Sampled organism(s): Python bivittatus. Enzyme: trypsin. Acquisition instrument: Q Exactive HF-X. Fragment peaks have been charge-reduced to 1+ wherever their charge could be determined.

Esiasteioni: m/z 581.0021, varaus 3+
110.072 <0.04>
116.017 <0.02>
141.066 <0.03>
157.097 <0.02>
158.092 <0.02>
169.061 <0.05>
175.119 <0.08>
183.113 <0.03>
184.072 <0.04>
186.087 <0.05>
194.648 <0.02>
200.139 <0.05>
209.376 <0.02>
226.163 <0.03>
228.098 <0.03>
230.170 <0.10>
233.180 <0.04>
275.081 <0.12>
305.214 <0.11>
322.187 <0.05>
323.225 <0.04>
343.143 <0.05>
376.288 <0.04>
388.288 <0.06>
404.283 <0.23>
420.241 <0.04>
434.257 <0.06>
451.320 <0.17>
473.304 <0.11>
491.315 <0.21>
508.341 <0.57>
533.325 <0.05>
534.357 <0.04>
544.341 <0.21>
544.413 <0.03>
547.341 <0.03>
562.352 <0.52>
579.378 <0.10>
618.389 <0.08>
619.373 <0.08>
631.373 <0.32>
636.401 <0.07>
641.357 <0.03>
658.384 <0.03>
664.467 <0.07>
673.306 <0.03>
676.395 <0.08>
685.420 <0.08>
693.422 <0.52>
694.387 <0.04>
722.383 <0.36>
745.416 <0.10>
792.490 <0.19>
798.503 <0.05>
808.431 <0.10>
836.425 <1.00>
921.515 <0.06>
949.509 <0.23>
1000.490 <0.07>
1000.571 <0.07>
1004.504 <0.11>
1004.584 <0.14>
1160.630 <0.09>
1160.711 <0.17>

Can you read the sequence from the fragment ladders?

For precursor m/z 581.0021 and charge 3+: neutral mass 1739.984 Da.

From the C-terminus, the y series, with water plus one proton (19.018) as its origin:
y1 451.320: +432.302 = K(+304.21)
y2 508.341: +57.021 = G
y3 636.401: +128.060 = Q
y4 693.422: +57.021 = G
y5 792.490: +99.068 = V
MH+ exceeds the last y ion by 948.50, corresponding to a gap (residues unknown)

b series | from N-terminus | start H+ (1.007):
b1 404.283: +403.276 = V with the terminal +304.21
b2 491.315: +87.032 = S
b3 562.352: +71.037 = A
b4 722.383: +160.031 = C(+57.02)
b5 836.425: +114.042 = N
b6 949.509: +113.084 = L/I

Result: (tmtpro)-VSAC(cam)NIVGQGK(tmtpro), 1739.985 Da (calculated). Caveat: nothing in these steps tells L from I.

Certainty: near certain
Peaks accounted for:
836.425 → b5
508.341 → y2
562.352 → b3
693.422 → y4
722.383 → b4
949.509 → b6
404.283 → b1
491.315 → b2
544.341 → b3-H2O
792.490 → y5
451.320 → y1
275.081 → int(C(cam)N)
473.304 → b2-H2O
305.214 → intact tag
808.431 → a5
618.389 → y3-H2O
619.373 → y3-NH3
676.395 → y4-NH3
636.401 → y3
921.515 → a6
186.087 → int(GQ)
376.288 → a1
694.387 → a4
534.357 → a3
226.163 → y1++
157.097 → int(VG)
158.092 → int(GQ-CO)